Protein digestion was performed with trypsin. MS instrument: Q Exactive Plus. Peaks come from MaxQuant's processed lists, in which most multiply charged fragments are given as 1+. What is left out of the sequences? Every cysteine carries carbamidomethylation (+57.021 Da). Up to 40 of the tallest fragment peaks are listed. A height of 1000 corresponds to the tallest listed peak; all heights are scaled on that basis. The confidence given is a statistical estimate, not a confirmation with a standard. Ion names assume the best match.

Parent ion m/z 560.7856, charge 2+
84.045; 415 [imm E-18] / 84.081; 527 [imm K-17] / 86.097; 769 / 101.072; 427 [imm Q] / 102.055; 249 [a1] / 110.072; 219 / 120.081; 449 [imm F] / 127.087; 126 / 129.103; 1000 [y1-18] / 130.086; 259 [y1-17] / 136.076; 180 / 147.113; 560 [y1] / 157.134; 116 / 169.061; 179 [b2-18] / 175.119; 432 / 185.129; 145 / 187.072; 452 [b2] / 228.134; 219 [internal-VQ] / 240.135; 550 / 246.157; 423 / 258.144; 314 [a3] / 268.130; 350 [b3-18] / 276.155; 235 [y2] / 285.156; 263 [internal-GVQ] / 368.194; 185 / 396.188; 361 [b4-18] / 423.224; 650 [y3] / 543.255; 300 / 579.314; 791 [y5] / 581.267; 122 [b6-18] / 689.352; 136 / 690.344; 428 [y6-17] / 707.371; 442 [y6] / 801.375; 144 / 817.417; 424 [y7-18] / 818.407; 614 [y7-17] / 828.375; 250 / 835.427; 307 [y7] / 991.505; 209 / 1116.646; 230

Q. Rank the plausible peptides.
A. EGVQQGVFEK - 0.99

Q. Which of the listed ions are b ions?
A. b2.

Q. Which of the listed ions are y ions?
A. y1, y2, y3, y5, y6 and y7.

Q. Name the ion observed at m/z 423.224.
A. The peak at m/z 423.224 comes from y3, that is, the last 3 residues (FEK), charge 1+.

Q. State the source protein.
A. DNA endonuclease SmrA (smrA, A0A7H8UHB2), residues 67 to 76.